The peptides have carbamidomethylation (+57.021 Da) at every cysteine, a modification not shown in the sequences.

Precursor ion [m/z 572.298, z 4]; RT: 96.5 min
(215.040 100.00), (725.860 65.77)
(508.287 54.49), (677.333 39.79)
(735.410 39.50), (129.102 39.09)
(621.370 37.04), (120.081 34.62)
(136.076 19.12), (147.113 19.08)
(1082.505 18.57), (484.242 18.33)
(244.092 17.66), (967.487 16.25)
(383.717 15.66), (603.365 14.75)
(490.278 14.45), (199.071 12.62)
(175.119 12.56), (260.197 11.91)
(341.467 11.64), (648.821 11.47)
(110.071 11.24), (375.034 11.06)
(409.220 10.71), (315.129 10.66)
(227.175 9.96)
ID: HGITVLNTPGTIDSDYRGEIK
Probability: 99%
Not ruled out: none close
Formula: C99H160N28O34
Calculated monoisotopic mass: 2285.1652 Da
Explained intensity: 65%
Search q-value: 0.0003
Source protein: Deoxyuridine 5'-triphosphate nucleotidohydrolase (dut, B9L823)
Protein positions: 69-89
Observed mass: 2285.163 Da
Annotated peaks:
(215.040 100.00) none, (725.860 65.77) y13(2+)
(508.287 54.49) b5, (677.333 39.79) y12(2+)
(735.410 39.50) b7, (129.102 39.09) y1-H2O
(621.370 37.04) b6, (120.081 34.62) none
(136.076 19.12) immonium Y, (147.113 19.08) y1
(1082.505 18.57) y9, (484.242 18.33) y8(2+)
(244.092 17.66) none, (967.487 16.25) y8
(383.717 15.66) none, (603.365 14.75) b6-H2O
(490.278 14.45) b5-H2O, (199.071 12.62) none
(175.119 12.56) none, (260.197 11.91) y2
(341.467 11.64) none, (648.821 11.47) y11(2+)
(110.071 11.24) immonium H, (375.034 11.06) none
(409.220 10.71) b4, (315.129 10.66) none
(227.175 9.96) none

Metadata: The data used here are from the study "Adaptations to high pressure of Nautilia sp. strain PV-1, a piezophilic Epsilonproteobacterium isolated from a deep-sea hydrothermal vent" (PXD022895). Organism of origin: Nautilia sp. PV-1. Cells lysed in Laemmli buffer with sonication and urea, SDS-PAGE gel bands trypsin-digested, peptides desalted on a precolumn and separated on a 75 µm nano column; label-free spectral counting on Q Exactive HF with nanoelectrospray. The sample: strain: PV-1; material: cells; genome: NZ_CP026530. The protease here was trypsin. Instrument for these spectra: Q Exactive HF.